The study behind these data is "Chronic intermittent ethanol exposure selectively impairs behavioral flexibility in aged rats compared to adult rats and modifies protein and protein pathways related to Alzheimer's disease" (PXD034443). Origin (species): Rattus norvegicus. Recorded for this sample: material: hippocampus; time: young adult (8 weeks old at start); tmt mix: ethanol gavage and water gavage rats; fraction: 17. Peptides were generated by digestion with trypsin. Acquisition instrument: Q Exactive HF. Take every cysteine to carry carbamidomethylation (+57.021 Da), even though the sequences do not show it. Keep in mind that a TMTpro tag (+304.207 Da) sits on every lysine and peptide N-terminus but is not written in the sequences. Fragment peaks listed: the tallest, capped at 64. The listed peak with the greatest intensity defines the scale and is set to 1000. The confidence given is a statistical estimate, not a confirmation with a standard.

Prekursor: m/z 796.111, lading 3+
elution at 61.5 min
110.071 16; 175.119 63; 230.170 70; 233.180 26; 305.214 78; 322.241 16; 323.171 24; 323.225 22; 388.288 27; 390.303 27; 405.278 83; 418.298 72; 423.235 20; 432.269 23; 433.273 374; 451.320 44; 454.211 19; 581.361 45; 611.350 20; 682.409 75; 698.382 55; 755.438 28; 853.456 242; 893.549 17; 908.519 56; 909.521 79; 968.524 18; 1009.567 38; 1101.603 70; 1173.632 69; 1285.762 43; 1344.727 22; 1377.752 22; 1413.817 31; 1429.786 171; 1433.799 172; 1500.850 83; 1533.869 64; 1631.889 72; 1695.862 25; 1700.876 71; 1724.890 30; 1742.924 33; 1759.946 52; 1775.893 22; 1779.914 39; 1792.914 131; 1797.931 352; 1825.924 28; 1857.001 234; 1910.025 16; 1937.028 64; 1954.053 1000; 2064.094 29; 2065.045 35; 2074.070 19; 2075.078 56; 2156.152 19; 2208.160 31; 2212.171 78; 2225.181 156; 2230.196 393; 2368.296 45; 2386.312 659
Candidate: QPPQMSQKPSFVTFR, probability 99%
PTMs: only the fixed ones; Elemental formula: C96[13C]14H174N24[15N]4O28S; Monoisotopic mass: 2385.3124 Da; Bond coverage: 10 of 14; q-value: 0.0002; Protein match: Plexin-A4 (Plxna4, D3ZES7); Position in protein: 29-43; Residues whose order the peaks leave open: P9-V12, T13-F14
Peak annotations: y14 at 1954.05, precursor at 2386.31, b1 at 433.27, y7 at 853.46, y13 at 1857.00, y10 at 1500.85, a1 at 405.28, tag ion at 305.21, y11 at 1631.89, b8 at 1533.87, y14-NH3 at 1937.03, y1 at 175.12, y12 at 1759.95, y8 at 1285.76, y12-NH3 at 1742.92, y9 at 1413.82, b4 at 755.44, internal PPQ at 323.17, y3 at 423.24, internal PPQM at 454.21, y14-H2O++ at 968.52